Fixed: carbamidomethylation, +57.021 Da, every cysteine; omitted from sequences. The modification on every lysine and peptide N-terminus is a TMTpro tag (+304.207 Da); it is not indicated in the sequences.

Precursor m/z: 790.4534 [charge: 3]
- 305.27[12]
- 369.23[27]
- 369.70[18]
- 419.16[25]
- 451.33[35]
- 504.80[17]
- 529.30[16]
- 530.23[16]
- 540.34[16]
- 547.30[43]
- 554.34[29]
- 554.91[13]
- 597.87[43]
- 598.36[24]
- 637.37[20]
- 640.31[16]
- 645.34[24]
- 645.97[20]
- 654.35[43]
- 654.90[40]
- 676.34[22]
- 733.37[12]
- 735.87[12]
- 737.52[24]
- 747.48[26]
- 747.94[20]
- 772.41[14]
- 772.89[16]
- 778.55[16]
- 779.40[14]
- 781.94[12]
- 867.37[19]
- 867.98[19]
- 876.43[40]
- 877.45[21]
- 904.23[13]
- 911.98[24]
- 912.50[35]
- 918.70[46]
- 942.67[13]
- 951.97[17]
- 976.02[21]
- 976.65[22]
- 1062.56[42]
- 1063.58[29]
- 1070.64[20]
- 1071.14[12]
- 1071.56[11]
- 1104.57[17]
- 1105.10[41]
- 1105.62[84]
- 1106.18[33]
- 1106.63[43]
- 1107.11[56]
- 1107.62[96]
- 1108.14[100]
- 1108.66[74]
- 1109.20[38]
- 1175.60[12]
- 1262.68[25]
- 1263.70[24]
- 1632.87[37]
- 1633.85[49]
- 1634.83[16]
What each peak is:
419.16	y3 +PFR
547.30	y4 +Q
676.34	y5 +E
876.43	y7 +SL
1062.56	y8 +W
1175.60	y9 +L
1262.68	y10 +S
1632.87	y14
737.52	b1 +K
369.23	b1^2
504.80	b4^2 +PSS
1107.62	b5 +V
554.34	b5^2
597.87	b6^2 +S
654.35	b7^2 +L
747.48	b8^2 +W
912.50	b11^2 +SLE
976.02	b12^2 +Q
305.27	y2-NH3
529.30	y4-H2O
530.23	y4-NH3
772.41	y6-NH3
781.94	b9-H2O^2
877.45	y7 M+1
1063.58	y8 M+1
1263.70	y10 M+1
Peptide call: KPSSVSLWSLEQPFR
ID confidence: 99%
Theoretical neutral mass: 2368.3400 Da
Precursor mass error: -0.7 ppm
Bond coverage: 9 of 14
Protein: Phosphatidylinositol 4,5-bisphosphate 3-kinase catalytic subunit delta isoform (PIK3CD, O00329)

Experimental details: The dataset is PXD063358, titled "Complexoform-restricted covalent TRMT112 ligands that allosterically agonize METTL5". Sample: Homo sapiens. Digestion of the proteins employed trypsin. Peptide fragmentation: CID. The fragment scans are low resolution (about ±0.5 m/z).